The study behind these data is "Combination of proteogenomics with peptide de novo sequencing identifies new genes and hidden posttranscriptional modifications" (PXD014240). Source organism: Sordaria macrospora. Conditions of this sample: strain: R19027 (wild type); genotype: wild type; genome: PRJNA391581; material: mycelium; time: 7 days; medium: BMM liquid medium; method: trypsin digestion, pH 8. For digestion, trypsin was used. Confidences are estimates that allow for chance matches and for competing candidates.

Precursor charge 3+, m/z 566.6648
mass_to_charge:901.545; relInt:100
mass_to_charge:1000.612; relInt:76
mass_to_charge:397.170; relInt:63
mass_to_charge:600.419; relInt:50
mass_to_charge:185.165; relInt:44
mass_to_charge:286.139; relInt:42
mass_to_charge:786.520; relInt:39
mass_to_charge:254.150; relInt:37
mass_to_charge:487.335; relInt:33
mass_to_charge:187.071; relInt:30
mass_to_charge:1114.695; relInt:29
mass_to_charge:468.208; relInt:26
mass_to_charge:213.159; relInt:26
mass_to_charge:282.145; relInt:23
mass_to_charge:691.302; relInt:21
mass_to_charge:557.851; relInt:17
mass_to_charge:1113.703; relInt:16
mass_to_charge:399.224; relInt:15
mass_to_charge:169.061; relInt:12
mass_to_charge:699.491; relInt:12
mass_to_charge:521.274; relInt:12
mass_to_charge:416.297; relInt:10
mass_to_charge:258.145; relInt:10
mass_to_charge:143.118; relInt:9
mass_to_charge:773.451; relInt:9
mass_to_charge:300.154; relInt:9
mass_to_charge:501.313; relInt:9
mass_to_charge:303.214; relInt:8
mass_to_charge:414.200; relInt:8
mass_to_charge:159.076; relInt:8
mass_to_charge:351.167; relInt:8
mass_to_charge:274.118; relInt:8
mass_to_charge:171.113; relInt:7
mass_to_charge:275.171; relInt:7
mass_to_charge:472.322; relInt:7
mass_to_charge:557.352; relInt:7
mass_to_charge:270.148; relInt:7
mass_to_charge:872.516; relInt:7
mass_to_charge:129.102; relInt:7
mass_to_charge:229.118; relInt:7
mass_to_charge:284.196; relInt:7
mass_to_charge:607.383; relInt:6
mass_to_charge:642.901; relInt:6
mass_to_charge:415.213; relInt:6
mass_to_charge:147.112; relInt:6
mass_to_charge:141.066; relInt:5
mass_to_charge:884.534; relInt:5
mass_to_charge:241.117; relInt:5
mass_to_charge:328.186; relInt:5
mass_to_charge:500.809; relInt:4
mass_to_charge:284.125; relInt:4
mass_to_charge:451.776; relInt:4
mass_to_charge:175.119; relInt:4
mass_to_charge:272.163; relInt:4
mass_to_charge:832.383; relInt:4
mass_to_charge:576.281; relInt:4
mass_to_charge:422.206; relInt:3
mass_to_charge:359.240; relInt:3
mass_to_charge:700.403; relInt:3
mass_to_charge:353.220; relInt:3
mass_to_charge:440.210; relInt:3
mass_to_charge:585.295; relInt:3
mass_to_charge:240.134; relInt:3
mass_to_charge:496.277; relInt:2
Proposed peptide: EGIDAVIVDSVLAIRK
Probability: 99%
Modifications: none
Calculated monoisotopic mass: 1696.9723 Da
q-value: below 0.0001
Peaks accounted for:
mass_to_charge:901.545; relInt:100; label:y8
mass_to_charge:1000.612; relInt:76; label:y9
mass_to_charge:397.170; relInt:63; label:b4-H2O
mass_to_charge:600.419; relInt:50; label:y5
mass_to_charge:185.165; relInt:44; label:VI-CO internal
mass_to_charge:286.139; relInt:42; label:GID internal
mass_to_charge:786.520; relInt:39; label:y7
mass_to_charge:254.150; relInt:37; label:?
mass_to_charge:487.335; relInt:33; label:y4
mass_to_charge:187.071; relInt:30; label:b2
mass_to_charge:1114.695; relInt:29; label:?
mass_to_charge:468.208; relInt:26; label:b5-H2O
mass_to_charge:213.159; relInt:26; label:VI internal
mass_to_charge:282.145; relInt:23; label:b3-H2O
mass_to_charge:691.302; relInt:21; label:?
mass_to_charge:557.851; relInt:17; label:?
mass_to_charge:1113.703; relInt:16; label:y10
mass_to_charge:399.224; relInt:15; label:IDAV internal
mass_to_charge:169.061; relInt:12; label:b2-H2O
mass_to_charge:699.491; relInt:12; label:y6
mass_to_charge:521.274; relInt:12; label:?
mass_to_charge:416.297; relInt:10; label:y3
mass_to_charge:258.145; relInt:10; label:?
mass_to_charge:143.118; relInt:9; label:GI-CO internal
mass_to_charge:773.451; relInt:9; label:?
mass_to_charge:300.154; relInt:9; label:b3
mass_to_charge:501.313; relInt:9; label:?
mass_to_charge:303.214; relInt:8; label:y2
mass_to_charge:414.200; relInt:8; label:?
mass_to_charge:159.076; relInt:8; label:a2
mass_to_charge:351.167; relInt:8; label:?
mass_to_charge:274.118; relInt:8; label:?
mass_to_charge:171.113; relInt:7; label:GI internal
mass_to_charge:275.171; relInt:7; label:?
mass_to_charge:472.322; relInt:7; label:?
mass_to_charge:557.352; relInt:7; label:y10++
mass_to_charge:270.148; relInt:7; label:?
mass_to_charge:872.516; relInt:7; label:?
mass_to_charge:129.102; relInt:7; label:y1-H2O
mass_to_charge:229.118; relInt:7; label:ID internal
mass_to_charge:284.196; relInt:7; label:AVI internal
mass_to_charge:607.383; relInt:6; label:?
mass_to_charge:642.901; relInt:6; label:?
mass_to_charge:415.213; relInt:6; label:?
mass_to_charge:147.112; relInt:6; label:y1
mass_to_charge:141.066; relInt:5; label:?
mass_to_charge:884.534; relInt:5; label:?
mass_to_charge:241.117; relInt:5; label:?
mass_to_charge:328.186; relInt:5; label:IVD internal
mass_to_charge:500.809; relInt:4; label:y9++
mass_to_charge:284.125; relInt:4; label:?
mass_to_charge:451.776; relInt:4; label:?
mass_to_charge:175.119; relInt:4; label:?
mass_to_charge:272.163; relInt:4; label:a3
mass_to_charge:832.383; relInt:4; label:?
mass_to_charge:576.281; relInt:4; label:?
mass_to_charge:422.206; relInt:3; label:?
mass_to_charge:359.240; relInt:3; label:?
mass_to_charge:700.403; relInt:3; label:?
mass_to_charge:353.220; relInt:3; label:?
mass_to_charge:440.210; relInt:3; label:?
mass_to_charge:585.295; relInt:3; label:?
mass_to_charge:240.134; relInt:3; label:?
mass_to_charge:496.277; relInt:2; label:?